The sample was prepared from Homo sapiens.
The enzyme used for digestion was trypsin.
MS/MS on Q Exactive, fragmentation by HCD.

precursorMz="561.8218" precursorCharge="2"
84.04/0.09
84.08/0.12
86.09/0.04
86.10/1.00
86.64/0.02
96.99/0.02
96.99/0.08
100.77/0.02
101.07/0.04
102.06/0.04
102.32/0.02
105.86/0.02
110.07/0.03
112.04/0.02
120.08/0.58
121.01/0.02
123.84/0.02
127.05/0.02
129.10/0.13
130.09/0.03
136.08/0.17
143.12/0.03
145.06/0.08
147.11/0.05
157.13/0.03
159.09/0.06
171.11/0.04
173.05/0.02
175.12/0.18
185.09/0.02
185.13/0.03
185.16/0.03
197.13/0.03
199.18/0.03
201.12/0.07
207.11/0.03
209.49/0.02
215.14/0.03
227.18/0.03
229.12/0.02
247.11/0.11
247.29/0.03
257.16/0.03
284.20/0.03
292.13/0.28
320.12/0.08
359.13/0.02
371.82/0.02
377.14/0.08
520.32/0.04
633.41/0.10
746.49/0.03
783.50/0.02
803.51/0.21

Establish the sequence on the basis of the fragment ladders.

Neutral precursor mass: 1121.629 Da, from m/z 561.8218 at charge 2+.

The y series goes from the C-terminus, and its starting value is water plus a proton (19.018):
y1 175.12: +156.10 = R
y? 520.32: +345.20 = a stretch that the mass alone does not identify
y? 633.41: +113.09 = L/I
y? 746.49: +113.08 = L/I
y? 803.51: +57.02 = G
Delta mass, final y ion to intact peptide (MH+): 319.13 = a stretch that the mass alone does not identify

The b series is read from the N-terminus and starts from a proton (1.007):
b1 173.05: +172.04 = D with the terminal +57.02
b2 320.12: +147.07 = F
b3 377.14: +57.02 = G

What the steps support is [Carbamidomethyl]-DFGLL[345.20]R; they leave the rest open. Read L as L or I.

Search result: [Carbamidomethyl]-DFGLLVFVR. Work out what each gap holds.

345.20 Da is VFV, whose residues add up to 345.205.
Total: 1121.623 Da calculated, 1121.629 Da from the precursor.

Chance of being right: 85%
Explained peaks:
- immonium L/I, 86.10
- immonium F, 120.08
- internal GL-CO, 143.12
- a(1), 145.06
- internal GL, 171.11
- b(1), 173.05
- y(1), 175.12
- internal LL-CO, 199.18
- internal LL, 227.18
- y(2)-NH3, 257.16
- internal GLL, 284.20
- a(2), 292.13
- b(2), 320.12
- b(3)-H2O, 359.13
- b(3), 377.14
- y(4), 520.32
- y(5), 633.41
- y(6), 746.49
- y(7), 803.51